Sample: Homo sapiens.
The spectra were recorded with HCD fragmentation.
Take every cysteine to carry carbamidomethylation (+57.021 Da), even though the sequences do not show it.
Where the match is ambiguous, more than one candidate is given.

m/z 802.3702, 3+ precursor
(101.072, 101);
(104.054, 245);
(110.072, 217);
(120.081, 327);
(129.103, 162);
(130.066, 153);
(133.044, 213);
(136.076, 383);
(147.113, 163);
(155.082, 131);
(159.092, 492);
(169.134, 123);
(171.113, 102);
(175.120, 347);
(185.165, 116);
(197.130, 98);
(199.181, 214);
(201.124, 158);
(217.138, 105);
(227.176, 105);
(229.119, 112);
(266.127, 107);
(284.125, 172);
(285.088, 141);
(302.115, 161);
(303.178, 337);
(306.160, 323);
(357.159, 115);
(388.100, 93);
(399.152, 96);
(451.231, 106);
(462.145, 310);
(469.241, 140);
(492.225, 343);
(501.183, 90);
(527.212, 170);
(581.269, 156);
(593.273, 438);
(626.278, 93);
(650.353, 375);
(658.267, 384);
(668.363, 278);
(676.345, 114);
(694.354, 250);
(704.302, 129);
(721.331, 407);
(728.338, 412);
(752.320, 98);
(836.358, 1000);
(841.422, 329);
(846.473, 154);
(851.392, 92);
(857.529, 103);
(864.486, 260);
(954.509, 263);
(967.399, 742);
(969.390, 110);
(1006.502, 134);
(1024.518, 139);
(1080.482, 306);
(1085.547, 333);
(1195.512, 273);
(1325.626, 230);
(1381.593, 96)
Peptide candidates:
1) LLGPEGTPVCWDLMDQTGEMR (prob. 99%)
Intensity explained: 64% | Stretches of unproven order: G3-T7, P8-V9, G18-E19
Matched peaks: imm. Q 101.072; imm. M 104.054; imm. C(cam) 133.044; internal-GP 155.082; imm. W 159.092; internal-PV-CO 169.134; internal-LG 171.113; y(1) 175.120; internal-PV 197.130; a(2) 199.181; internal-DL-CO 201.124; b(2) 227.176; internal-DL 229.119; internal-GPE 284.125; internal-WD 302.115; y(2) 306.160; internal-PVC 357.159; internal-CWD 462.145; y(4) 492.225; y(5) 593.273; b(7)-H2O 650.353; internal-PVCWD 658.267; b(7) 668.363; y(6)-NH3 704.302; y(6) 721.331; y(7) 836.358; b(9)-H2O 846.473; b(9) 864.486; y(8) 967.399; b(10)-H2O 1006.502; b(10) 1024.518; y(9) 1080.482; y(10) 1195.512; b(12) 1325.626; y(11) 1381.593